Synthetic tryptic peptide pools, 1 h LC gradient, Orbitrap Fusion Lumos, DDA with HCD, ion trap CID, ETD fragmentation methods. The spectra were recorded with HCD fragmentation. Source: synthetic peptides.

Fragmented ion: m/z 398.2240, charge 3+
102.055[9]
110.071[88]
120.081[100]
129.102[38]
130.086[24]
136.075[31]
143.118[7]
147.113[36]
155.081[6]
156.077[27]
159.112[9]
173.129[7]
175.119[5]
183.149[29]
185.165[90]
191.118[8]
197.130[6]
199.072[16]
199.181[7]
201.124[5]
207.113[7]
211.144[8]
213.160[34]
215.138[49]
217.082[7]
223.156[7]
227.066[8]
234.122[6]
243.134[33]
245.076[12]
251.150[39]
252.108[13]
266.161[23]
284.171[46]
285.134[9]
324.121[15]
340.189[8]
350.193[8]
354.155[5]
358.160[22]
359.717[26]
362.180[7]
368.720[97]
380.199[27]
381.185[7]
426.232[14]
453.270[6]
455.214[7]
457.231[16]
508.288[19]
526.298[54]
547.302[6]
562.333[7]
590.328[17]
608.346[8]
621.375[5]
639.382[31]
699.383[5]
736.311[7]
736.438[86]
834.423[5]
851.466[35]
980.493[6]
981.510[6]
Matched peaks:
  147.113 y1
  284.171 y2
  526.298 y4
  639.382 y5
  736.438 y6
  368.720 y6 2+
  851.466 y7
  426.232 y7 2+
  980.493 y8
  547.302 y9 2+
  213.160 b2
  457.231 b4
  129.102 y1-H2O
  130.086 y1-NH3
  266.161 y2-H2O
  508.288 y4-H2O
  621.375 y5-H2O
  359.717 y6-H2O 2+
  834.423 y7-NH3
  185.165 a2
  183.149 int PL-CO
  211.144 int PL
  215.138 int LE-CO
  217.082 int ED-CO
  223.156 int LH-CO
  227.066 int ED-H2O
  243.134 int LE
  245.076 int ED
  251.150 int LH
  340.189 int PLE
  358.160 int LED
  362.180 int ELH-H2O
  380.199 int ELH
  453.270 int PLEL
  455.214 int LEDP
  590.328 int PLELH
  102.055 Imm-E
  110.071 Imm-H
  981.510 y8 M+1
Suggested sequence: VLEDPLELHK (firm)
PTMs: none | Chemical formula: C54H89N13O17 | Theoretical neutral mass: 1191.6499 Da | Precursor error: +0.2 ppm | Share of listed intensity explained: 77% | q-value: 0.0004 | Peptide ends: one end was not made by the enzyme | Order not shown by the fragments: E7-L8